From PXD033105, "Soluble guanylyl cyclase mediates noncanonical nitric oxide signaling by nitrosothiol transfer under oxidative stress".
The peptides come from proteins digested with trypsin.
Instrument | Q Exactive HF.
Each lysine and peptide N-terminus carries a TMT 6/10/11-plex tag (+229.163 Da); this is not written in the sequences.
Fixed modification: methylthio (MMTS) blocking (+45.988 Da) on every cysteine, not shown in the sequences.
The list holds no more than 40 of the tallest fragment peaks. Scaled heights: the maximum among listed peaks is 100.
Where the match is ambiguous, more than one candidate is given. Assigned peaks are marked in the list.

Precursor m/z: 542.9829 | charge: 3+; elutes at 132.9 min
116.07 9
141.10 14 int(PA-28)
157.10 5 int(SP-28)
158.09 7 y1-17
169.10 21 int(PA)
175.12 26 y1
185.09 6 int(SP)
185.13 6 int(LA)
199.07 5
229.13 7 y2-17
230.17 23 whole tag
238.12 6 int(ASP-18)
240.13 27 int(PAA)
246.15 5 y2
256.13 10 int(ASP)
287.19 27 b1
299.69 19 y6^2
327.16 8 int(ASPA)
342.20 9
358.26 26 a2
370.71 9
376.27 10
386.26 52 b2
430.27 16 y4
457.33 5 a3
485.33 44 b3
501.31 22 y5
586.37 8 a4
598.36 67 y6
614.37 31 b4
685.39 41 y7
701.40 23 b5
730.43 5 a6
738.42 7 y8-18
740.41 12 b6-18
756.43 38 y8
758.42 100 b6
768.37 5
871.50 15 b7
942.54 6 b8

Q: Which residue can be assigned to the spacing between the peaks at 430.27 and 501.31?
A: Observed difference: 71.04. Matching residue: alanine (A). Residue mass: 71.04.

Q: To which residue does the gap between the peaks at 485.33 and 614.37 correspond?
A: The residue matching the gap of 129.04 is glutamate (E), residue mass 129.04.

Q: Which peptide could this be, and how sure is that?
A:
* GVVESGLASPAAIAR (0.99)

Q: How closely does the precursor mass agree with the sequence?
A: With a calculated m/z of 542.9841, the error comes to -2.1 ppm.

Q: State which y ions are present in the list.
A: y1, y2, y4, y5, y6, y7 and y8.

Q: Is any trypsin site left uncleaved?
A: No site was missed.